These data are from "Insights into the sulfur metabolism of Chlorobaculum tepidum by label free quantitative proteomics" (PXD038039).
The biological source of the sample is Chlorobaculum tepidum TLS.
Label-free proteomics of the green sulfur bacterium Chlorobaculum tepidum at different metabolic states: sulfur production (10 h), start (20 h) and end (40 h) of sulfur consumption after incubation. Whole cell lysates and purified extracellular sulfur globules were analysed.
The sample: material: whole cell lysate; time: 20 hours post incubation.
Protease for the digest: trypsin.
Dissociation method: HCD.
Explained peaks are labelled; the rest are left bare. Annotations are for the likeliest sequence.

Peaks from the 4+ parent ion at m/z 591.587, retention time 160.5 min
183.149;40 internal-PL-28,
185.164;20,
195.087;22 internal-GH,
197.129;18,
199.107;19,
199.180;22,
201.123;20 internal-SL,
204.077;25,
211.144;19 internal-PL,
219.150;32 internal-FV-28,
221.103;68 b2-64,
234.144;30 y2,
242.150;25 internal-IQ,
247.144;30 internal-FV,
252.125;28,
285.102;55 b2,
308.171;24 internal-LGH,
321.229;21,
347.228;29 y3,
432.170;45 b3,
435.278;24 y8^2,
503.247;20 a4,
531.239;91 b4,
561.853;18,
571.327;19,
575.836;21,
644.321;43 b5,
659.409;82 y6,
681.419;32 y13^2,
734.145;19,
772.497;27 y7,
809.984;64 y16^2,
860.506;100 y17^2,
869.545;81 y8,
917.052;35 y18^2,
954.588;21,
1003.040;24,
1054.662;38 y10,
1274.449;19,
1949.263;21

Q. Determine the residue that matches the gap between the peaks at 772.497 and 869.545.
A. They sit 97.048 apart, and that matches proline (P) (residue mass 97.053).

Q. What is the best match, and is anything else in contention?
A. {"M[Oxidation]HFVITGSLGHIGKPLAIQLSK": 0.99}

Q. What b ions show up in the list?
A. b2, b3, b4 and b5.

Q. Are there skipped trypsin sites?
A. Missed sites: 0.

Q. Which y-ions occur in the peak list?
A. y2, y3, y6, y7, y8, y10, y13, y16, y17 and y18.

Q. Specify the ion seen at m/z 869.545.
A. The peak at m/z 869.545 comes from y8, that is, the last 8 residues (PLAIQLSK), charge 1+.